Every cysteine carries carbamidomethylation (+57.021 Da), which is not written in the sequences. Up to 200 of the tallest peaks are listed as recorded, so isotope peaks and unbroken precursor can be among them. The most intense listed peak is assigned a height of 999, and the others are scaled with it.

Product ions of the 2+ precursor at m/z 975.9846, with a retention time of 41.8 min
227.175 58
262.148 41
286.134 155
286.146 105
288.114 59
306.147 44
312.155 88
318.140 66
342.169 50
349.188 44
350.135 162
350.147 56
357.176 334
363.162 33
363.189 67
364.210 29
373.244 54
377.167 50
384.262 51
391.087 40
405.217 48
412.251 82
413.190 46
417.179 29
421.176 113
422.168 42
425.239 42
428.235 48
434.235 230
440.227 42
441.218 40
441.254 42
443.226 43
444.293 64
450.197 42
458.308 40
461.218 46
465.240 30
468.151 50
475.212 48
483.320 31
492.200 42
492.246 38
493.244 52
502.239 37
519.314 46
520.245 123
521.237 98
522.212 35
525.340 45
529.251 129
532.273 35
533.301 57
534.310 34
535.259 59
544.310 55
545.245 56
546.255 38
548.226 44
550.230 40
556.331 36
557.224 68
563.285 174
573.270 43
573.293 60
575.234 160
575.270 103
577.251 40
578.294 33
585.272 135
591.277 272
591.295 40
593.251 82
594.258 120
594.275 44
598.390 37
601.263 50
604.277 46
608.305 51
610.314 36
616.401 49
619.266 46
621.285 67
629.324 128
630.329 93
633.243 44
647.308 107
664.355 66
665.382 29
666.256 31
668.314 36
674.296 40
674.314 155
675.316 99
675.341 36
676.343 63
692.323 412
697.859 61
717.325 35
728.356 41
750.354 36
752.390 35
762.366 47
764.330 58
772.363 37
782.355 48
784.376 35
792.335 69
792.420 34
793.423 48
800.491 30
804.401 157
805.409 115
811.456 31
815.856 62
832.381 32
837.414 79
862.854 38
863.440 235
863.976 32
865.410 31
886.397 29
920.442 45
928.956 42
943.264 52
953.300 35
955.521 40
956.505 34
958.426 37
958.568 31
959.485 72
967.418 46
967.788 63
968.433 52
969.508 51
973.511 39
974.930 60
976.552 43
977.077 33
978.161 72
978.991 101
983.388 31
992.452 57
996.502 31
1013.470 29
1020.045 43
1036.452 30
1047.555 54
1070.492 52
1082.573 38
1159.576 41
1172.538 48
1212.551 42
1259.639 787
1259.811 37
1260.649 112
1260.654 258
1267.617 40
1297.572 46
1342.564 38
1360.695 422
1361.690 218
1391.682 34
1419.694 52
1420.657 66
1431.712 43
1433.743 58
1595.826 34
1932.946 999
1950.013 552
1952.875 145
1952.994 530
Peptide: AVDAYATPDAIAQMVATSR
Certainty: very strong, 99%
Mods: none
Formula: C83H135N23O29S
Calculated monoisotopic mass: 1949.9517 Da
Precursor error: +1.5 ppm
Share of listed intensity explained: 32%
Backbone bonds with an ion: 12 of 18
Protein match: DUF2939 domain-containing protein (CCNA_01828, A0A0H3C8W7)
Position in protein: 98-116
Species: Caulobacter vibrioides
Measured neutral mass: 1949.955 Da
Stretches of unproven order: A1-D3, P8-D9, A10-I11, A16-T17, S18-R19
Peak identities: 262.148: y2 | 286.134: b3 | 306.147: int. AYA | 350.135: int. DAY | 357.176: b4 | 434.235: y4 | 492.246: a5 | 520.245: b5 | 533.301: y5 | 563.285: a6 | 573.270: b6-H2O | 573.293: y11-NH3²⁺ | 591.277: b6 | 647.308: y6-NH3 | 664.355: y6 | 674.314: b7-H2O | 675.316: b7-H2O+i | 692.323: b7 | 863.440: y8 | 886.397: b9-H2O | 959.485: y9-NH3 | 1047.555: y10 | 1070.492: b11-H2O | 1159.576: b12 | 1259.639: y12 | 1260.649: y12+i | 1360.695: y13 | 1361.690: y13+i | 1431.712: y14

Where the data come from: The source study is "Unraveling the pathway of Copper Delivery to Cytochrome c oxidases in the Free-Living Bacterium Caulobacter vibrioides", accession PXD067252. Sampled organism(s): Caulobacter vibrioides NA1000. The sample: strain: NA1000; material: whole cells. Cleaved with trypsin. MS used: timsTOF Pro.